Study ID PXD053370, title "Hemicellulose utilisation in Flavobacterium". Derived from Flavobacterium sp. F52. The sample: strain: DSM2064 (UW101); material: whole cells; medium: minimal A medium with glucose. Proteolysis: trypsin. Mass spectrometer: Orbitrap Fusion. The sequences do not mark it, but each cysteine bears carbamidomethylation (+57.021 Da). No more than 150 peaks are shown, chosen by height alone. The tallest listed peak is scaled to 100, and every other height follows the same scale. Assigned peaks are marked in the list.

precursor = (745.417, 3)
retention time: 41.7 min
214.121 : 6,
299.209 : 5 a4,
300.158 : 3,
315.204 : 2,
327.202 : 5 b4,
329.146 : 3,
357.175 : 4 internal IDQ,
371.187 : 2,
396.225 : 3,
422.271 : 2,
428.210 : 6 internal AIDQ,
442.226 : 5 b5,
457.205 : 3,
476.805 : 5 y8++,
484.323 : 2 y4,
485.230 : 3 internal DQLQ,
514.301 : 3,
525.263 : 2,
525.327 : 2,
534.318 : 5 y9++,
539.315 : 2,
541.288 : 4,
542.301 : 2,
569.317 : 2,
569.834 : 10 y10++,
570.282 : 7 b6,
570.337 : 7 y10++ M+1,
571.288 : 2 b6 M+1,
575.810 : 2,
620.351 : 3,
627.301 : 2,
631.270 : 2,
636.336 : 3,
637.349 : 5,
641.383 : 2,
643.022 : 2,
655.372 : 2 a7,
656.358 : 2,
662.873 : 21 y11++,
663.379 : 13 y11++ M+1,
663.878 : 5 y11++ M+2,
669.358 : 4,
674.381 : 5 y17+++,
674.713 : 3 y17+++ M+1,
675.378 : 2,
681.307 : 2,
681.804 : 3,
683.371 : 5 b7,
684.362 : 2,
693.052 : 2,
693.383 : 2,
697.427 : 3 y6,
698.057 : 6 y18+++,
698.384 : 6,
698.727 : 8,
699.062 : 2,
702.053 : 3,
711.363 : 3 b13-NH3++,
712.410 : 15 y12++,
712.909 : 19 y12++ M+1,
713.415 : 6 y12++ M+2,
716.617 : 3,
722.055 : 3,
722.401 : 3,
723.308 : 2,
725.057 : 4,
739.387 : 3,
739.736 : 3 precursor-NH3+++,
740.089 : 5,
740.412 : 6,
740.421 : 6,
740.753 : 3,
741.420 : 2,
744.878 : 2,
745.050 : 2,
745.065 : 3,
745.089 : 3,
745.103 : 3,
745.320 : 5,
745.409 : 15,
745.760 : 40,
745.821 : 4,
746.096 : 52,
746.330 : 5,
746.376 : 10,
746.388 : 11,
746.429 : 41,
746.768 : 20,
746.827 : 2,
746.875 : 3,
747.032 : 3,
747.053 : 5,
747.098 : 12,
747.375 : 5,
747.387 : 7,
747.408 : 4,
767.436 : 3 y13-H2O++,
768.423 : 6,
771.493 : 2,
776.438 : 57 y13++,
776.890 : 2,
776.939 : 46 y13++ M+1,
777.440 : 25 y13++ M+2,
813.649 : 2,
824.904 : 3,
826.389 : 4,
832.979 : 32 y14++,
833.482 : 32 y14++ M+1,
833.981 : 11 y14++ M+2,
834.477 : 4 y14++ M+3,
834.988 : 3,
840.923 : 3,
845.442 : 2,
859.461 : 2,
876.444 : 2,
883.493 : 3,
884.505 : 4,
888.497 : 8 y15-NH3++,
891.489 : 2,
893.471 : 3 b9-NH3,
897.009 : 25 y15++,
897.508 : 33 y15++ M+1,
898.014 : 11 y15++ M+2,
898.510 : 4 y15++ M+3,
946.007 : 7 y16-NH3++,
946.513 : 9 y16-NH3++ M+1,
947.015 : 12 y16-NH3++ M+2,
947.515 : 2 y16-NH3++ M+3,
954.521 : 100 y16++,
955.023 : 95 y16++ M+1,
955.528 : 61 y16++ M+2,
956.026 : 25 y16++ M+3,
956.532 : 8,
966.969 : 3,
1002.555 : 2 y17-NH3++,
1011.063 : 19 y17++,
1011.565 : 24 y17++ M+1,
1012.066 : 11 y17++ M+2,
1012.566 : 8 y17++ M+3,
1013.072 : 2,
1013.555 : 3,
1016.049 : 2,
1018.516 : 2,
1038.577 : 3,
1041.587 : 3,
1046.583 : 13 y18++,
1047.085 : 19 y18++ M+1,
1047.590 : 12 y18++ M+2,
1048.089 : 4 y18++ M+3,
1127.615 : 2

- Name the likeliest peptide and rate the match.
  AAAIDQLQVWADRVNVPIVR (0.99)